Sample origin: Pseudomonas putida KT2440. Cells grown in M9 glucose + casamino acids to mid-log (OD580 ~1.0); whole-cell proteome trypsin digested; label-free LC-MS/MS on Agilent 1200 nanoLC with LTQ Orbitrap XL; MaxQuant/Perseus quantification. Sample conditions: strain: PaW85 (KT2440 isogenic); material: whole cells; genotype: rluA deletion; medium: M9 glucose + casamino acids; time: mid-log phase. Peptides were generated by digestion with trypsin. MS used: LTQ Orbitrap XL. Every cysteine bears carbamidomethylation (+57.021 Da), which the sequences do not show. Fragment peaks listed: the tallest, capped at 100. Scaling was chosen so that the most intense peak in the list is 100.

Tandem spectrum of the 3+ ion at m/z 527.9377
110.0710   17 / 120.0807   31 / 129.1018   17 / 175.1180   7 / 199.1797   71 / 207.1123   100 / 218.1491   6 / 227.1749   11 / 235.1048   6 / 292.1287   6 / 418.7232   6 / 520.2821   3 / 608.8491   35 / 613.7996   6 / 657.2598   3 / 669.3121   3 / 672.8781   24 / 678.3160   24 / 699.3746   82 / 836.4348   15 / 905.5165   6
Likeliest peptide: LIEGDAFHPAENIR
Estimated confidence: very likely
Next best: -
Formula: C70H108N20O22
Matched intensity: 57%
Bond coverage: 5 of 13
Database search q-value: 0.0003
Neutral mass: 1580.791 Da
Residues whose order the peaks leave open: G4-F7, P9-I13
Marked peaks:
  175.1180 y1
  699.3746 y6
  836.4348 y7
  418.7232 y7^2
  613.7996 y11^2
  678.3160 y12^2
  227.1749 b2
  669.3121 y12-18^2
  199.1797 a2
  110.0710 immonium H
  120.0807 immonium F